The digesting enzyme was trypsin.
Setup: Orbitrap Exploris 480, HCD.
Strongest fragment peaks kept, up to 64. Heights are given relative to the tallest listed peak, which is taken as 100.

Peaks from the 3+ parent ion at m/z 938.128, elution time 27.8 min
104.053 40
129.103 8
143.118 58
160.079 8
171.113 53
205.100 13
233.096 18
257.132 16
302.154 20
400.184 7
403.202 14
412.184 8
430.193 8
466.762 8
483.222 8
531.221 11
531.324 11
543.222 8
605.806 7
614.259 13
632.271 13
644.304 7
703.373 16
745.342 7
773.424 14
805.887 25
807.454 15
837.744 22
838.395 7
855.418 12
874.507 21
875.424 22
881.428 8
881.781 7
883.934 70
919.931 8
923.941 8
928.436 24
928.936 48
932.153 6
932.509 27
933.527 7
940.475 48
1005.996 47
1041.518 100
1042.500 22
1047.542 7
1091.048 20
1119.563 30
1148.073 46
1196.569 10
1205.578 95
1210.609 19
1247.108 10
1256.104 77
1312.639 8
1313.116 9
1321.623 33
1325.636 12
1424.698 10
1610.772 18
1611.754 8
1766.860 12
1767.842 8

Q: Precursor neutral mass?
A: 2811.362 Da. Working: subtract the proton mass 1.00728 from the m/z, then multiply by 3.

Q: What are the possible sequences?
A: AVMTN(deam)GGVAMIGVGEVDYDTKGDRVEK
Match confidence: high

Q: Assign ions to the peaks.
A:
- imm M, 104.053
- y1-H2O, 129.103
- a2, 143.118
- b2, 171.113
- internal MT-CO, 205.100
- internal MT, 233.096
- b3, 302.154
- b4, 403.202
- y8^2, 466.762
- y4, 531.324
- y10^2, 605.806
- b7-H2O, 614.259
- b7, 632.271
- y6, 703.373
- y14^2, 805.887
- y24^3, 837.744
- y15^2, 855.418
- y16-NH3^2, 875.424
- y16^2, 883.934
- y8, 932.509
- y17^2, 940.475
- y18^2, 1005.996
- y19^2, 1041.518
- y9, 1047.542
- y20^2, 1091.048
- y21^2, 1119.563
- y22^2, 1148.073
- y23-H2O^2, 1196.569
- y23^2, 1205.578
- y10, 1210.609
- y24-H2O^2, 1247.108
- y24^2, 1256.104
- y25-NH3^2, 1313.116
- y25^2, 1321.623
- y11, 1325.636
- y12, 1424.698
- y14, 1610.772
- y16, 1766.860